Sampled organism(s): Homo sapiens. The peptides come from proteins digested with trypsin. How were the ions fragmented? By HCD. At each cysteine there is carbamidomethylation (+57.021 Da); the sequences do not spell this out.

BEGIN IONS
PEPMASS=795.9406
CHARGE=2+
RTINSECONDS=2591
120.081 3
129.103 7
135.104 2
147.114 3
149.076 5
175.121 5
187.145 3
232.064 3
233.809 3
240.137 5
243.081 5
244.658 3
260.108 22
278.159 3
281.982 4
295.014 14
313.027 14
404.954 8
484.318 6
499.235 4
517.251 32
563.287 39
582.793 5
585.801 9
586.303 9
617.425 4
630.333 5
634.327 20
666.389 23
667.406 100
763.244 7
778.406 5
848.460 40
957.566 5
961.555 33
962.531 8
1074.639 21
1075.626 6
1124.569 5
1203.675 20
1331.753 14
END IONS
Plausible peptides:
1) MQKEIITLAPSTMK	99%
Modified residues: none
Calculated monoisotopic mass: 1589.8521 Da
Precursor mass error: +9.1 ppm
Intensity explained: 57%
Bond coverage: 9 of 13
Source protein: Beta-actin-like protein 2 (ACTBL2, Q562R1)
Observed mass: 1589.867 Da
Order taken from the database: M1-Q2, T7-L8, P10-T12
Peak identities:
129.103 y1-H2O
147.114 y1
243.081 b2-NH3
260.108 b2
278.159 y2
484.318 int(KEII)
499.235 b4-H2O
517.251 b4
563.287 y5
630.333 b5
634.327 y6
666.389 y12^2
848.460 y8
957.566 b8
961.555 y9
1074.639 y10
1203.675 y11
1331.753 y12